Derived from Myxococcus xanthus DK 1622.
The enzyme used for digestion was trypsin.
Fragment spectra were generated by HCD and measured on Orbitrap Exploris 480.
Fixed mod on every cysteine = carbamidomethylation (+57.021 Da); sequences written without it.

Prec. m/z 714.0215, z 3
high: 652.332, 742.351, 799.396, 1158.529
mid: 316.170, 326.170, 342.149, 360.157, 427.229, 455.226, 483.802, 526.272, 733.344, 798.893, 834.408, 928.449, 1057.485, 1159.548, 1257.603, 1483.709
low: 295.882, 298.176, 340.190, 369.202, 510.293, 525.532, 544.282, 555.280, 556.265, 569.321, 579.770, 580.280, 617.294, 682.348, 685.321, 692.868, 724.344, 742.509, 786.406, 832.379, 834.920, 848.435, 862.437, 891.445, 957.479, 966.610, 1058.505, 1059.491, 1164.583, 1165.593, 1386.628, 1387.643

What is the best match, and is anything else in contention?
EVMLALPEVTEEFPWGHR
ID confidence: firm
Other contenders: none in contention

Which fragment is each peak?
y3 at 369.20; y4 at 555.28; y5 at 652.33; y6 at 799.40; y7 at 928.45; y8 at 1057.49; y9 at 1158.53; y9²⁺ at 579.77; y10 at 1257.60; y11 at 1386.63; y12 at 1483.71; y12²⁺ at 742.35; y13²⁺ at 798.89; y14²⁺ at 834.41; b3 at 360.16; b5 at 544.28; y11-NH3²⁺ at 685.32; y12-H2O²⁺ at 733.34; b3-H2O at 342.15; b4-H2O at 455.23; b5-H2O at 526.27; MLA internal at 316.17; PEV internal at 326.17; LPE internal at 340.19; PEVTE internal at 556.27; y11 M+1 at 1387.64

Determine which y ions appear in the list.
y3, y4, y5, y6, y7, y8, y9, y10, y11, y12, y13 and y14.

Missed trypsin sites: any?
There are none.

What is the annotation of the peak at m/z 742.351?
It is y12²⁺ at m/z 742.351: the last 12 residues (PEVTEEFPWGHR), charge 2+.

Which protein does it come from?
DifB protein (difB, Q1CXR1), residues 22 to 39.